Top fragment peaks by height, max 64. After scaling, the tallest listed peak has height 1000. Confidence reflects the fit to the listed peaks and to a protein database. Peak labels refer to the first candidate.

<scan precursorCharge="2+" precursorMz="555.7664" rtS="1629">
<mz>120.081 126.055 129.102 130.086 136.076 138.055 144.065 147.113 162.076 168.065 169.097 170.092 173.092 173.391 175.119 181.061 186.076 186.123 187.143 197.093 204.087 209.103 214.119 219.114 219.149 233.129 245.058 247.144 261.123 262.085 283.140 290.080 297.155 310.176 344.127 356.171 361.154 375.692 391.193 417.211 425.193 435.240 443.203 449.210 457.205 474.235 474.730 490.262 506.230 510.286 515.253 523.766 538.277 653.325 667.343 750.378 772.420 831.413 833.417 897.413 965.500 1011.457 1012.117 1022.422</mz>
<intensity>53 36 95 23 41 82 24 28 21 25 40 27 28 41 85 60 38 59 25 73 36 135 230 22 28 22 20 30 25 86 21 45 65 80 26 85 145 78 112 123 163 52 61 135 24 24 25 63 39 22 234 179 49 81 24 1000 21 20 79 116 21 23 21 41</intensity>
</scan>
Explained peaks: 175.119 (y1 +R); 391.193 (y3 +SE); 490.262 (y4 +V); 653.325 (y5 +Y); 750.378 (y6 +P); 375.692 (y6 2+); 897.413 (y7 +M[Oxidation]); 449.210 (y7 2+); 1011.457 (y8 +N); 506.230 (y8 2+); 214.119 (b2 +VN); 361.154 (b3 +M[Oxidation]); 833.417 (y7-CH4SO); 417.211 (y7-CH4SO 2+); 474.235 (y8-CH4SO 2+); 197.093 (b2-NH3); 297.155 (b3-CH4SO); 344.127 (b3-NH3); 186.123 (a2); 523.766 (p-CH4SO 2+); 233.129 (internal PY-CO); 261.123 (internal PY); 262.085 (internal NM[Oxidation]); 136.076 (imm Y)
Proposed peptide: VNM[Oxidation]PYVSER
Conf.: confident
Could also be: nothing close
Mods: oxidation on M3; Elemental formula: C47H75N13O16S; Precursor mass error: +0.6 ppm; Neutral mass: 1109.518 Da

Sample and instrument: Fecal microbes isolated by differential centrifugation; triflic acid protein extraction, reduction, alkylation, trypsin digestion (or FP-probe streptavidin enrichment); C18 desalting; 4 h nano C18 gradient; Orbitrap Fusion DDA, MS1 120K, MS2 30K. The peptides result from digestion with trypsin. Run on Orbitrap Fusion, fragmented with HCD.